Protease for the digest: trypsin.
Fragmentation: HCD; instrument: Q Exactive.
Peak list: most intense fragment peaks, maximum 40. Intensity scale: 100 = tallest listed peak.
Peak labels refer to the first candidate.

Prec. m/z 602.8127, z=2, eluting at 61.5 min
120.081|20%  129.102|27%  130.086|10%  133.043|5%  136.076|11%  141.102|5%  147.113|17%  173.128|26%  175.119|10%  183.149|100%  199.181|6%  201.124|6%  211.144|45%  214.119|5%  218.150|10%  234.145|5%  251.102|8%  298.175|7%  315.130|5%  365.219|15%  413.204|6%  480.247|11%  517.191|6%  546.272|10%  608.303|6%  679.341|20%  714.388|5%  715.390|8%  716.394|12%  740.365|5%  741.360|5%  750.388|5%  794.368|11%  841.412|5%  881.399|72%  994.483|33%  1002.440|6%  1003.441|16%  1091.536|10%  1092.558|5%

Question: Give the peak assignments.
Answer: y1 +K (147.113), y2 +A (218.150), y3 +F (365.219), y4 +D (480.247), y5 +Q (608.303), y6 +A (679.341), y7 +D (794.368), y8 +S (881.399), y9 +I (994.483), y10 +P (1091.536), y10^2+ (546.272), b2 +LP (211.144), y1-H2O (129.102), y1-NH3 (130.086), y2-NH3 (201.124), a2 (183.149), internal PIS (298.175), internal DAQ (315.130), internal PISD (413.204), immonium F (120.081)

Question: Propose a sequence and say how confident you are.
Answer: LPISDAQDFAK
Match confidence: 99%